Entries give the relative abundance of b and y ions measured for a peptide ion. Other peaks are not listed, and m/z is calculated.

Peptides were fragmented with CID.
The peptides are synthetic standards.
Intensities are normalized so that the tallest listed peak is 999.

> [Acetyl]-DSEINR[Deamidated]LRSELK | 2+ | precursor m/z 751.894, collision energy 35
{673.375, 999} [y11++]
{1243.591, 320} [b10+]
{632.373, 190} [y5+]
{487.203, 170} [b4+]
{1356.675, 170} [b11+]
{565.338, 150} [y9++]
{745.457, 140} [y6+]
{514.262, 130} [b8++]
{260.197, 120} [y2+]
{374.119, 110} [b3+]
{1016.585, 90} [y8+]
{902.542, 80} [y7+]
{1027.517, 80} [b8+]
{476.271, 70} [y4+]
{629.859, 70} [y10++]
{601.246, 60} [b5+]
{622.299, 60} [b10++]
{508.796, 50} [y8++]
{373.232, 40} [y6++]
{871.416, 40} [b7+]
{1114.549, 40} [b9+]
{389.239, 30} [y3+]
{451.775, 30} [y7++]
{1129.669, 30} [y9+]
{1258.711, 20} [y10+]
{245.077, 10} [b2+]
{758.332, 10} [b6+]

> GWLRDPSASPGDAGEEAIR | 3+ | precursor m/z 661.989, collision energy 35
{507.746, 999} [y10++]
{970.474, 440} [b9+]
{1014.485, 230} [y10+]
{551.262, 220} [y11++]
{674.347, 220} [y6+]
{485.741, 210} [b9++]
{883.442, 130} [b8+]
{745.384, 100} [y7+]
{620.291, 80} [b12++]
{848.882, 70} [b17++]
{870.929, 70} [y17++]
{905.424, 70} [b18++]
{917.432, 70} [y9+]
{488.283, 50} [y4+]
{562.778, 50} [b11++]
{617.325, 50} [y5+]
{628.320, 50} [b5+]
{813.363, 50} [b16++]
{534.267, 40} [b10++]
{586.781, 40} [y12++]
{655.810, 40} [b13++]
{678.823, 40} [y14++]
{684.321, 40} [b14++]
{748.842, 40} [b15++]
{814.387, 40} [y16++]
{860.411, 40} [y8+]
{359.240, 30} [y3+]
{513.293, 30} [b4+]
{812.405, 30} [b7+]
{244.108, 20} [b2+]
{288.203, 20} [y2+]
{442.225, 20} [b8++]
{736.337, 20} [y15++]
{1101.517, 20} [y11+]
{357.192, 10} [b3+]

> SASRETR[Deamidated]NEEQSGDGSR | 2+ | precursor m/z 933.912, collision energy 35
{903.428, 999} [b8+]
{319.172, 509} [y3+]
{1548.652, 320} [b14+]
{1078.440, 290} [y10+]
{835.354, 160} [y8+]
{706.311, 130} [y7+]
{964.397, 130} [y9+]
{1161.513, 70} [b10+]
{531.252, 60} [b5+]
{402.210, 40} [b4+]
{1032.470, 40} [b9+]
{688.805, 30} [b12++]
{789.385, 20} [b7+]
{854.878, 20} [y15++]
{578.253, 10} [y6+]
{846.856, 10} [b16++]

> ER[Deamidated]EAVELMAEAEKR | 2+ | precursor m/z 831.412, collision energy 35
{1076.541, 999} [y9+]
{688.348, 639} [y12++]
{947.498, 589} [y8+]
{703.373, 529} [y6+]
{1175.609, 320} [y10+]
{1246.646, 320} [y11+]
{1375.689, 320} [y12+]
{303.214, 310} [y2+]
{503.294, 310} [y4+]
{632.336, 280} [y5+]
{766.891, 120} [y13++]
{623.827, 90} [y11++]
{680.308, 80} [b12++]
{1359.610, 80} [b12+]
{715.326, 70} [b6+]
{834.414, 70} [y7+]
{432.257, 60} [y3+]
{586.283, 60} [b5+]
{1030.487, 60} [b9+]
{1159.530, 60} [b10+]
{959.450, 50} [b8+]
{1230.567, 50} [b11+]
{416.178, 40} [b3+]
{487.215, 40} [b4+]
{588.308, 40} [y10++]
{1487.705, 40} [b13+]
{538.774, 30} [y9++]
{744.356, 30} [b13++]
{474.253, 20} [y8++]
{615.787, 20} [b11++]
{414.709, 10} [b7++]
{580.269, 10} [b10++]

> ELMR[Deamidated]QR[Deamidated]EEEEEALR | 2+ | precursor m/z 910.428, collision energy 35
{1004.453, 999} [y8+]
{875.411, 799} [y7+]
{1161.538, 709} [y9+]
{1289.597, 659} [y10+]
{488.283, 649} [y4+]
{617.325, 629} [y5+]
{789.365, 579} [y12++]
{359.240, 500} [y3+]
{746.368, 460} [y6+]
{723.845, 360} [y11++]
{288.203, 180} [y2+]
{1645.737, 170} [b13+]
{845.907, 150} [y13++]
{1461.616, 140} [b11+]
{1332.574, 120} [b10+]
{659.318, 90} [b5+]
{1532.653, 90} [b12+]
{816.403, 70} [b6+]
{1074.488, 70} [b8+]
{1203.531, 70} [b9+]
{531.260, 60} [b4+]
{645.302, 60} [y10++]
{581.273, 50} [y9++]
{945.446, 40} [b7+]
{374.174, 20} [b3+]
{823.372, 20} [b13++]
{1446.682, 20} [y11+]
{1577.722, 10} [y12+]

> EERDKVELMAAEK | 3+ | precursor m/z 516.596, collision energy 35
{662.354, 999} [y6+]
{791.397, 799} [y7+]
{549.270, 689} [y5+]
{658.315, 509} [b5+]
{379.196, 470} [b6++]
{701.338, 460} [b12++]
{418.230, 420} [y4+]
{500.259, 190} [b8++]
{445.736, 180} [y8++]
{443.717, 170} [b7++]
{347.193, 160} [y3+]
{636.816, 150} [b11++]
{530.221, 130} [b4+]
{757.384, 130} [b6+]
{890.465, 120} [y8+]
{509.784, 110} [y9++]
{601.298, 110} [b10++]
{645.348, 110} [y11++]
{565.779, 90} [b9++]
{276.155, 60} [y2+]
{886.427, 50} [b7+]
{415.194, 40} [b3+]
{999.511, 40} [b8+]
{147.113, 30} [y1+]
{567.297, 30} [y10++]
{329.661, 20} [b5++]
{331.681, 20} [y6++]
{259.092, 10} [b2+]
{275.139, 10} [y5++]

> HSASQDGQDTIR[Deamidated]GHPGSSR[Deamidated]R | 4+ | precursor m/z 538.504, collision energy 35
{530.241, 999} [b15+++]
{670.837, 410} [y12++]
{506.268, 260} [y4+]
{563.290, 250} [y5+]
{613.323, 200} [y11++]
{427.715, 100} [y8++]
{342.141, 90} [b7++]
{406.170, 80} [b8++]
{514.207, 80} [b10++]
{447.560, 70} [y12+++]
{671.983, 70} [y19+++]
{490.247, 60} [y13+++]
{511.226, 60} [b5+]
{626.253, 60} [b6+]
{734.866, 60} [y13++]
{409.218, 50} [y11+++]
{509.254, 50} [y14+++]
{497.891, 40} [b14+++]
{570.749, 40} [b11++]
{313.630, 30} [b6++]
{383.167, 30} [b4+]
{463.684, 30} [b9++]
{683.274, 30} [b7+]
{811.333, 30} [b8+]
{330.675, 20} [y6++]
{375.535, 20} [y10+++]
{649.292, 20} [b12++]
{296.135, 10} [b3+]
{547.596, 10} [y15+++]
{660.342, 10} [y6+]
{763.377, 10} [y14++]
{820.890, 10} [y15++]

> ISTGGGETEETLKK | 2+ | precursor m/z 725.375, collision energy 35
{625.317, 999} [y12++]
{668.833, 659} [y13++]
{703.326, 440} [b8+]
{574.793, 230} [y11++]
{848.472, 200} [y7+]
{1148.579, 200} [y11+]
{618.382, 170} [y5+]
{1091.558, 150} [y10+]
{1034.536, 140} [y9+]
{1249.627, 130} [y12+]
{489.340, 110} [y4+]
{546.283, 90} [y10++]
{747.425, 80} [y6+]
{977.515, 60} [y8+]
{275.208, 50} [y2+]
{1175.543, 50} [b12+]
{1303.638, 50} [b13+]
{388.292, 40} [y3+]
{602.278, 30} [b7+]
{1336.659, 30} [y13+]
{517.772, 20} [y9++]
{832.368, 20} [b9+]
{961.411, 20} [b10+]
{1062.459, 20} [b11+]
{652.322, 10} [b13++]

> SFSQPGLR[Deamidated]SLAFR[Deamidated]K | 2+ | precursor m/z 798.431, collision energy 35
{1146.663, 999} [y10+]
{722.420, 140} [y6+]
{573.835, 110} [y10++]
{450.198, 100} [b4+]
{879.505, 80} [y7+]
{522.303, 70} [y4+]
{451.266, 50} [y3+]
{1145.595, 50} [b11+]
{304.198, 40} [y2+]
{637.864, 40} [y11++]
{681.380, 40} [y12++]
{717.357, 40} [b7+]
{874.442, 40} [b8+]
{1049.610, 40} [y9+]
{1449.749, 40} [b13+]
{235.108, 30} [b2+]
{322.140, 30} [b3+]
{1074.558, 30} [b10+]
{635.388, 20} [y5+]
{646.835, 20} [b12++]
{961.474, 20} [b9+]
{1292.663, 20} [b12+]
{547.251, 10} [b5+]
{992.589, 10} [y8+]
{1274.722, 10} [y11+]

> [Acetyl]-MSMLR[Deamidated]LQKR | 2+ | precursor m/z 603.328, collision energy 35
{544.357, 999} [y4+]
{516.803, 619} [y8++]
{392.131, 559} [b3+]
{505.215, 529} [b4+]
{701.442, 460} [y5+]
{431.272, 310} [y3+]
{814.526, 290} [y6+]
{473.287, 200} [y7++]
{261.090, 160} [b2+]
{303.214, 160} [y2+]
{945.566, 100} [y7+]
{175.119, 90} [y1+]
{407.767, 90} [y6++]
{775.384, 90} [b6+]
{1032.598, 90} [y8+]
{662.300, 50} [b5+]
{1031.538, 50} [b8+]
{331.654, 40} [b5++]
{452.225, 40} [b7++]
{903.443, 30} [b7+]
{388.196, 20} [b6++]
{351.224, 10} [y5++]

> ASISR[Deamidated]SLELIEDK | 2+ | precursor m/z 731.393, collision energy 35
{946.509, 999} [y8+]
{391.182, 509} [y3+]
{504.266, 430} [y4+]
{617.350, 410} [y5+]
{746.393, 350} [y6+]
{652.359, 310} [y11++]
{1190.626, 300} [y10+]
{1071.604, 260} [b10+]
{859.477, 220} [y7+]
{473.758, 180} [y8++]
{595.817, 160} [y10++]
{958.520, 150} [b9+]
{1103.594, 150} [y9+]
{262.140, 130} [y2+]
{359.193, 110} [b4+]
{516.278, 110} [b5+]
{845.436, 100} [b8+]
{1200.647, 100} [b11+]
{716.394, 70} [b7+]
{1315.674, 50} [b12+]
{373.700, 40} [y6++]
{603.310, 40} [b6+]
{695.875, 40} [y12++]
{272.160, 20} [b3+]
{358.701, 20} [b7++]
{552.301, 20} [y9++]
{600.827, 10} [b11++]

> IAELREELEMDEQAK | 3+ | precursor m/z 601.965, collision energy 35
{810.383, 999} [y13++]
{845.901, 919} [y14++]
{590.278, 909} [y5+]
{721.319, 569} [y6+]
{850.361, 410} [y7+]
{745.861, 400} [y12++]
{542.288, 370} [b9++]
{477.766, 320} [b8++]
{583.356, 250} [b5+]
{841.441, 210} [b7+]
{829.391, 200} [b14++]
{475.251, 190} [y4+]
{954.525, 160} [b8+]
{185.128, 150} [b2+]
{421.224, 150} [b7++]
{689.319, 140} [y11++]
{665.321, 130} [b11++]
{1083.568, 130} [b9+]
{361.163, 110} [y6++]
{482.226, 110} [y8++]
{793.872, 110} [b13++]
{427.255, 100} [b4+]
{425.684, 80} [y7++]
{314.171, 70} [b3+]
{963.445, 70} [y8+]
{712.399, 50} [b6+]
{729.843, 50} [b12++]
{218.150, 40} [y2+]
{346.208, 40} [y3+]
{356.703, 40} [b6++]
{611.269, 20} [y10++]

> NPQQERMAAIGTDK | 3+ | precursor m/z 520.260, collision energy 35
{610.309, 999} [y11++]
{674.338, 719} [y12++]
{420.209, 639} [y4+]
{604.330, 639} [y6+]
{722.864, 519} [y13++]
{546.279, 400} [y10++]
{478.224, 320} [b8++]
{533.293, 320} [y5+]
{675.367, 200} [y7+]
{377.186, 160} [b6++]
{753.364, 160} [b6+]
{340.162, 120} [b3+]
{442.706, 120} [b7++]
{570.285, 120} [b10++]
{706.833, 120} [b13++]
{806.408, 120} [y8+]
{363.187, 80} [y3+]
{468.220, 80} [b4+]
{212.103, 40} [b2+]
{262.140, 40} [y2+]
{267.150, 40} [y5++]
{338.187, 40} [y7++]
{597.263, 40} [b5+]
{598.796, 40} [b11++]

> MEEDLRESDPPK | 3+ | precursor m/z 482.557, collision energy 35
{553.227, 999} [b9++]
{341.218, 989} [y3+]
{657.812, 679} [y11++]
{471.256, 539} [y8++]
{593.291, 340} [y10++]
{601.753, 290} [b10++]
{505.160, 160} [b4+]
{261.090, 110} [b2+]
{452.197, 70} [b7++]
{244.166, 50} [y2+]
{390.133, 50} [b3+]
{456.245, 50} [y4+]
{650.280, 50} [b11++]
{387.676, 40} [b6++]
{147.113, 20} [y1+]
{228.626, 20} [y4++]
{528.770, 20} [y9++]
{618.244, 20} [b5+]
{774.345, 20} [b6+]
{414.714, 10} [y7++]
{672.320, 10} [y6+]